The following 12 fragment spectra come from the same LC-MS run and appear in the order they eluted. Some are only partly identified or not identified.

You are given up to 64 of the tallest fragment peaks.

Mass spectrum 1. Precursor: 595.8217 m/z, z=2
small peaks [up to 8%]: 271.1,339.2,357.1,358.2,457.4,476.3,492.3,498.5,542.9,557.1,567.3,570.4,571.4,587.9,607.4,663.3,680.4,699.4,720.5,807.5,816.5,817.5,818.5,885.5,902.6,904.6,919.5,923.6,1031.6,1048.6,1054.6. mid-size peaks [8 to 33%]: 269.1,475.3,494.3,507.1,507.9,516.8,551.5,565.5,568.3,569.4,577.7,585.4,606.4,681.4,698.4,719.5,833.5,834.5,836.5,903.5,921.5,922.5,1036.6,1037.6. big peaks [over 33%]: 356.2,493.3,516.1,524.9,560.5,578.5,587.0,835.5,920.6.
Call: AAQSNLIHSNK[+8.0142]
ID confidence: 0.99
Alternative assignments: none in contention
Chemical formula: C43[13C]6H83N15[15N]2O17
Error: -0.5 ppm
Bond coverage: 10 of 10
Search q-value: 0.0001
Protein match: Small ribosomal subunit protein bS20 (rpsT, A6QHC8)
Ion assignments:
269.1 → y2+
271.1 → b3+
339.2 → y3-NH3+
356.2 → y3+
357.1 → y3+ 13C
358.2 → b4+
475.3 → y4-H2O+
493.3 → y4+
494.3 → y4+ 13C
524.9 → y9++
551.5 → y10-H2O++
560.5 → y10++
567.3 → b6-H2O+
568.3 → b6-NH3+
585.4 → b6+
587.0 → prec-H2O++
606.4 → y5+
607.4 → y5+ 13C
680.4 → b7-H2O+
681.4 → b7-NH3+
698.4 → b7+
699.4 → b7+ 13C
719.5 → y6+
720.5 → y6+ 13C
807.5 → a8+
816.5 → y7-NH3+
818.5 → b8-NH3+
833.5 → y7+
834.5 → y7+ 13C
835.5 → b8+
836.5 → b8+ 13C
902.6 → y8-H2O+
903.5 → y8-NH3+
920.6 → y8+
921.5 → y8+ 13C
1031.6 → y9-NH3+
1036.6 → b10+
1037.6 → b10+ 13C
1048.6 → y9+

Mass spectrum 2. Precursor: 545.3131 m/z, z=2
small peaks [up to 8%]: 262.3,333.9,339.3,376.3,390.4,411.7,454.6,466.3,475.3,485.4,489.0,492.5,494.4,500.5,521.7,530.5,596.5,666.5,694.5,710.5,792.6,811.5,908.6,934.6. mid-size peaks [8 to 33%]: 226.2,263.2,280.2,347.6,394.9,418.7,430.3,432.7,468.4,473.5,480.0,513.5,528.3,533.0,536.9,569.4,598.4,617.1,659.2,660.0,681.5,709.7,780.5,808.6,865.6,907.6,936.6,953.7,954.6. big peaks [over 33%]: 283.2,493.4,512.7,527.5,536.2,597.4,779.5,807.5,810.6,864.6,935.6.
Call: LR[+10.0083]EGMPIGAK[+8.0142]
ID confidence: 0.99
Alternative assignments: none in contention
Chemical formula: C34[13C]12H82N8[15N]6O13S
Error: -1.3 ppm
Bond coverage: 9 of 9
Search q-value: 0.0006
Protein match: Large ribosomal subunit protein uL5 (rplE, A6QJ80)
Ion assignments:
226.2 → y2+
262.3 → b2-H2O+
263.2 → b2-NH3+
280.2 → b2+
283.2 → y3+
466.3 → b4+
468.4 → b9++
489.0 → y9++
493.4 → y5+
494.4 → y5+ 13C
536.2 → prec-H2O++
569.4 → a5+
597.4 → b5+
598.4 → b5+ 13C
666.5 → a6+
681.5 → y7+
694.5 → b6+
792.6 → y8-H2O+
807.5 → b7+
808.6 → b7+ 13C
810.6 → y8+
811.5 → y8+ 13C
864.6 → b8+
865.6 → b8+ 13C
907.6 → a9+
935.6 → b9+
936.6 → b9+ 13C

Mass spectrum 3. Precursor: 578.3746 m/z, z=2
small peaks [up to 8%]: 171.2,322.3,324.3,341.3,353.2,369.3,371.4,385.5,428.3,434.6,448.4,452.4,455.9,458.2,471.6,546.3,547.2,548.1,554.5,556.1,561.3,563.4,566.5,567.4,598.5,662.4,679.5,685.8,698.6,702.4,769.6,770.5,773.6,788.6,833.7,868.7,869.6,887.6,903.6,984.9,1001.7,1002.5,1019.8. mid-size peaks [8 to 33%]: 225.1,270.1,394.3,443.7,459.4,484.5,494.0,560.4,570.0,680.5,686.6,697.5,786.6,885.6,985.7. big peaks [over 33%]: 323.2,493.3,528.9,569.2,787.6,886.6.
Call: VAVVTNLK[+8.0142]PAK[+8.0142]
ID confidence: 0.99
Alternative assignments: none in contention
Chemical formula: C40[13C]12H94N10[15N]4O14
Error: -1.0 ppm
Bond coverage: 8 of 10
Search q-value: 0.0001
Protein match: Methionine--tRNA ligase (metG, P67578)
Ion assignments:
171.2 → b2+
270.1 → b3+
323.2 → y3+
341.3 → a4+
369.3 → b4+
394.3 → y7++
452.4 → b5-H2O+
459.4 → y4+
484.5 → y9-H2O++
493.3 → y9++
528.9 → y10++
554.5 → y5-H2O+
566.5 → b6-H2O+
567.4 → b6-NH3+
569.2 → prec-H2O++
679.5 → b7-H2O+
680.5 → b7-NH3+
686.6 → y6+
697.5 → b7+
698.6 → b7+ 13C
770.5 → y7-NH3+
787.6 → y7+
788.6 → y7+ 13C
833.7 → b8+
868.7 → y8-H2O+
869.6 → y8-NH3+
886.6 → y8+
887.6 → y8+ 13C
985.7 → y9+
1001.7 → b10+

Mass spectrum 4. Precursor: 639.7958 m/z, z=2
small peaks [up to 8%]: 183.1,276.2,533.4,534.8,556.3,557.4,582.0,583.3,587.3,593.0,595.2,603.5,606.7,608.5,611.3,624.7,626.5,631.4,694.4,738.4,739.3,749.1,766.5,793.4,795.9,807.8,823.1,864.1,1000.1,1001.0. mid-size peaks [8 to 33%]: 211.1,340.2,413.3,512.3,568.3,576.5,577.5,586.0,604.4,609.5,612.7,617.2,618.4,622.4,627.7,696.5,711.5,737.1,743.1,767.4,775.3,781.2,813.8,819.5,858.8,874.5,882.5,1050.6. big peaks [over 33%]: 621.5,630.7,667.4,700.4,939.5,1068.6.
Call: [+26.0157]-ALEGDAQYEEK
ID confidence: 0.50
Alternative assignments: none in contention
Ion assignments:
211.1 → b2+
276.2 → y2+
340.2 → b3+
512.3 → b5+
534.8 → y9++
568.3 → y4+
583.3 → b6+
630.7 → prec-H2O++
694.4 → b7-NH3+
696.5 → y5+
711.5 → b7+
767.4 → y6+
874.5 → b8+
882.5 → y7+
939.5 → y8+
1050.6 → y9-H2O+
1068.6 → y9+

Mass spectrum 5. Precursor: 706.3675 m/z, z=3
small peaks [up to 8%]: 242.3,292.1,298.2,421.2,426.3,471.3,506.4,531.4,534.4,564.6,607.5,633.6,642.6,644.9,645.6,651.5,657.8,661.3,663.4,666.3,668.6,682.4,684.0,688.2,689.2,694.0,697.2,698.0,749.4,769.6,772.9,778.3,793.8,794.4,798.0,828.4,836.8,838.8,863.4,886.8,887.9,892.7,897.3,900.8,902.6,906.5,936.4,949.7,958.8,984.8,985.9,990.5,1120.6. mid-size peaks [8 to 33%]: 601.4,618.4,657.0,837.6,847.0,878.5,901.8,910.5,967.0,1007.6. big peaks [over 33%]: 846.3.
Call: AIIQPGGSIK[+8.0142]DQDSIDMANK[+8.0142]
ID confidence: 0.99
Alternative assignments: none in contention
Chemical formula: C76[13C]12H149N21[15N]4O32S
Error: +0.1 ppm
Bond coverage: 4 of 19
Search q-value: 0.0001
Protein match: Bifunctional purine biosynthesis protein PurH (purH, A6QFT1)
Ion assignments:
298.2 → b3+
426.3 → b4+
601.4 → y17-H2O+++
798.0 → y15++
837.6 → b9+ or y16-H2O++
846.3 → y16++
910.5 → y17++
967.0 → y18++

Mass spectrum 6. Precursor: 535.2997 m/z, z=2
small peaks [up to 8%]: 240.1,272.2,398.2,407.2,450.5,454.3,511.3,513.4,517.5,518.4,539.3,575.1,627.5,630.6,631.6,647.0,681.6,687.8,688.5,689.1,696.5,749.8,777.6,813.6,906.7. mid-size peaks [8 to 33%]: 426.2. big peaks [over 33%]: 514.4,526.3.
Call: QQWIPVYK[+8.0142]
ID confidence: 0.65
Alternative assignments: none in contention
Ion assignments:
426.2 → b3-NH3+
514.4 → y4+
526.3 → prec-H2O++
627.5 → y5+
813.6 → y6+

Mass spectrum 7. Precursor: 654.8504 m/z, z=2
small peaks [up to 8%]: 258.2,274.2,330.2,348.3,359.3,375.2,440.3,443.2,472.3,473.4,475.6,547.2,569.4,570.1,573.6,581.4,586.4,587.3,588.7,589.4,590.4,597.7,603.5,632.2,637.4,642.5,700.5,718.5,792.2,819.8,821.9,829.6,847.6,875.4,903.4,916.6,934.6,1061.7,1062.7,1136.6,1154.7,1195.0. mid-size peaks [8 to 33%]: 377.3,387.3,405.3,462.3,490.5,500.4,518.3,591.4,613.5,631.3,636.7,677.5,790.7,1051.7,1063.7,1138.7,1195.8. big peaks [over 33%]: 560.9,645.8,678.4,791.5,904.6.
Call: IGSFLLSESGYK[+8.0142]
ID confidence: 0.99
Alternative assignments: none in contention
Chemical formula: C54[13C]6H93N11[15N]2O19
Error: +0.7 ppm
Bond coverage: 10 of 11
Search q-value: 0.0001
Protein match: Conserved virulence factor B (cvfB, Q99U93)
Ion assignments:
258.2 → b3+
375.2 → y3+
377.3 → a4+
387.3 → b4-H2O+
405.3 → b4+
462.3 → y4+
490.5 → a5+
500.4 → b5-H2O+
518.3 → b5+
560.9 → y10-H2O++
591.4 → y5+
603.5 → a6+
613.5 → b6-H2O+
645.8 → prec-H2O++
678.4 → y6+
700.5 → b7-H2O+
718.5 → b7+
791.5 → y7+
829.6 → b8-H2O+
847.6 → b8+
904.6 → y8+
916.6 → b9-H2O+
934.6 → b9+
1051.7 → y9+
1136.6 → b11-H2O+
1138.7 → y10+
1154.7 → b11+
1195.8 → y11+

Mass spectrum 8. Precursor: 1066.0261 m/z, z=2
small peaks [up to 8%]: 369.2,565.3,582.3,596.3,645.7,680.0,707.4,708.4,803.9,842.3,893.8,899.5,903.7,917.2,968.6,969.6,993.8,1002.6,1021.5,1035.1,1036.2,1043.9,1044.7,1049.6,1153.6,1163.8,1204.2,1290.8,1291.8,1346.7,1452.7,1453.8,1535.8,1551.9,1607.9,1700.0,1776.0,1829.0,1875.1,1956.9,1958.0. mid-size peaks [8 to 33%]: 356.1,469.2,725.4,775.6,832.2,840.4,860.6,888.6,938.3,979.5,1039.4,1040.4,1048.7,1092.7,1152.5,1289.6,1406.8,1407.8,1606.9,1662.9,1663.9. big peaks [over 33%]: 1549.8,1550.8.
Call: [+57.0215]-AQVILPYHLAQDEYEER
ID confidence: 0.70
Alternative assignments: none in contention
Ion assignments:
356.1 → b3+
469.2 → b4+
565.3 → b5-NH3+
582.3 → b5+
596.3 → y4+
707.4 → y5-H2O+
708.4 → y5-NH3+
725.4 → y5+
775.6 → y12++
832.2 → y13++
840.4 → y6+
888.6 → y14++
938.3 → y15++
968.6 → y7+
969.6 → y7+ 13C
979.5 → b8+
1021.5 → y8-H2O+
1039.4 → y8+
1040.4 → y8+ 13C
1092.7 → b9+
1152.5 → y9+
1153.6 → y9+ 13C
1163.8 → b10+
1289.6 → y10+
1406.8 → b12+
1407.8 → b12+ 13C
1452.7 → y11+
1453.8 → y11+ 13C
1535.8 → b13+
1549.8 → y12+
1550.8 → y12+ 13C
1662.9 → y13+
1663.9 → y13+ 13C
1776.0 → y14+
1875.1 → y15+
1956.9 → b16+
1958.0 → b16+ 13C

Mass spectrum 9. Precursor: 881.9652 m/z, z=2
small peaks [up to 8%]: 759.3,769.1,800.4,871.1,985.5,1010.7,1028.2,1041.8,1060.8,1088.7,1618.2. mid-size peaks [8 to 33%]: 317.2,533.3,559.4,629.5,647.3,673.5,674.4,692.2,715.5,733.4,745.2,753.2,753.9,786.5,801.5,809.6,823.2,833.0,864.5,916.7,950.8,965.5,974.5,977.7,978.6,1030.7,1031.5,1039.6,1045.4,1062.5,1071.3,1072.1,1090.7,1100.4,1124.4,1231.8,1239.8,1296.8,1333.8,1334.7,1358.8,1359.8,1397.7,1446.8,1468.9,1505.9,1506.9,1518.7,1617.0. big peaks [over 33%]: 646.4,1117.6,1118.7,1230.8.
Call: [+57.0215]-SIFQISDEINELAVK
ID confidence: 0.85
Alternative assignments: none in contention
Chemical formula: C78H127N19O27
Error: +0.5 ppm
Bond coverage: 10 of 14
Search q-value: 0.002
Protein match: Dihydrolipoyllysine-residue acetyltransferase component of pyruvate dehydrogenase complex (pdhC, Q59821)
Ion assignments:
317.2 → y3+
533.3 → b4+
559.4 → y5+ or y10++
629.5 → b5-NH3+
646.4 → b5+
647.3 → b5+ 13C
673.5 → y6+
674.4 → y6+ 13C
715.5 → b6-H2O+
733.4 → b6+
786.5 → y7+
977.7 → b8+
978.6 → b8+ 13C
1030.7 → y9+
1031.5 → y9+ 13C
1090.7 → b9+
1117.6 → y10+
1118.7 → y10+ 13C
1230.8 → y11+
1231.8 → y11+ 13C
1333.8 → b11+
1334.7 → b11+ 13C
1358.8 → y12+
1359.8 → y12+ 13C
1446.8 → b12+
1505.9 → y13+
1617.0 → b14+
1618.2 → b14+ 13C

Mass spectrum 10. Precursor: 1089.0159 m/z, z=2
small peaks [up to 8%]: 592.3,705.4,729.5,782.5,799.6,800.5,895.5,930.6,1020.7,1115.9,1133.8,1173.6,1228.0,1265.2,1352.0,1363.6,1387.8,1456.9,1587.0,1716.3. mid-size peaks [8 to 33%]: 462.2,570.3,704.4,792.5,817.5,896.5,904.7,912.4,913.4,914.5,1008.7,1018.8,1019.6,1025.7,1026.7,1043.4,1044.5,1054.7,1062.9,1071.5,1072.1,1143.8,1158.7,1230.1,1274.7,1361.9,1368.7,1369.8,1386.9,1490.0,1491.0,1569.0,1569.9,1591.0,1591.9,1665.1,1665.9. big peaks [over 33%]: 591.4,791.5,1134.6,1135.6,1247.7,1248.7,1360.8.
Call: NATDNATELIDDLSLEYNR[+10.0083]
ID confidence: 0.99
Alternative assignments: none in contention
Chemical formula: C84[13C]6H143N21[15N]4O37
Error: +0.6 ppm
Bond coverage: 10 of 18
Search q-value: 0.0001
Protein match: ATP synthase gamma chain (atpG, A6QIU8)
Ion assignments:
462.2 → y3+
570.3 → b6-NH3+
591.4 → y4+
592.3 → y4+ 13C
704.4 → y5+
705.4 → y5+ 13C
791.5 → y6+
792.5 → y6+ 13C
799.6 → b8-H2O+
800.5 → b8-NH3+
817.5 → b8+
904.7 → y7+
913.4 → b9-NH3+
914.5 → b9-NH3+ 13C
930.6 → b9+
1019.6 → y8+
1020.7 → y8+ 13C
1134.6 → y9+
1135.6 → y9+ 13C
1158.7 → b11+
1247.7 → y10+
1248.7 → y10+ 13C
1360.8 → y11+
1361.9 → y11+ 13C
1368.7 → b13-H2O+
1369.8 → b13-H2O+ 13C
1587.0 → b15+
1591.0 → y13+
1591.9 → y13+ 13C

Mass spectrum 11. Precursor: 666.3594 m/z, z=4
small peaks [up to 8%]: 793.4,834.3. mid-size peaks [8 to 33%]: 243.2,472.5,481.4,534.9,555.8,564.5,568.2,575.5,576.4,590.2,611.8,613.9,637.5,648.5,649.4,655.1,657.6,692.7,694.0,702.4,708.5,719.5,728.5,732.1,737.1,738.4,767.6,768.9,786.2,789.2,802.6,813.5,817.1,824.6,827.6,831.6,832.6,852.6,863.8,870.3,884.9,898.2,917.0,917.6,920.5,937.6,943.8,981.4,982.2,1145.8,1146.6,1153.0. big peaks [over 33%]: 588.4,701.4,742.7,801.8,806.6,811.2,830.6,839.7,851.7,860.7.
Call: [+26.0157]-ANHEQIIEAIKEMSVLELNDLVK
ID confidence: 0.35
Alternative assignments: none in contention
Ion assignments:
472.5 → y8++ or b8-H2O++
481.4 → b8++
588.4 → y5+
637.5 → b11++
701.4 → y6+ or b6-H2O+
719.5 → b6+
767.6 → b13++
806.6 → b21+++
811.2 → b14++
830.6 → y7+
831.6 → y7+ 13C
832.6 → b7+
839.7 → b22+++
851.7 → y15++
860.7 → b15++
943.8 → y8+
981.4 → b17++
1145.8 → b10+
1146.6 → b10+ 13C
1153.0 → b20++

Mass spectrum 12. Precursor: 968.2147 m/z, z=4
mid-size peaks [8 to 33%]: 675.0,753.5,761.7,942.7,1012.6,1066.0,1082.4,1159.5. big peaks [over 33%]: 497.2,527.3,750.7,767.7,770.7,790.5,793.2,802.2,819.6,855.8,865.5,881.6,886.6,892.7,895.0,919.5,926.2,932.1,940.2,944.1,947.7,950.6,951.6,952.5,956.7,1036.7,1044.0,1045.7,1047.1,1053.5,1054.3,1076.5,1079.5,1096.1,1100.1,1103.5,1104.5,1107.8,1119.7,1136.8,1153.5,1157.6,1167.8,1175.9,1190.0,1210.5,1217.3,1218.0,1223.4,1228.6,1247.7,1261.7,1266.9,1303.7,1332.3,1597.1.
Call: unknown

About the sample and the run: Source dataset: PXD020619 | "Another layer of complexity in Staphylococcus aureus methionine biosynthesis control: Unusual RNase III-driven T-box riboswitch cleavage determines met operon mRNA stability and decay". Organism of origin: Staphylococcus aureus subsp. aureus str. Newman. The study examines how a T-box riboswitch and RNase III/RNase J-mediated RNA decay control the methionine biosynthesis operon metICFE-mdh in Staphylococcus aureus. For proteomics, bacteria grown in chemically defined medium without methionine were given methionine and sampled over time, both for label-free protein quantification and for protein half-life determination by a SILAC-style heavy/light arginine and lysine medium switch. The proteins had been digested by trypsin. Fragment ions were generated by CID. Fragment m/z values are accurate only to about 0.5.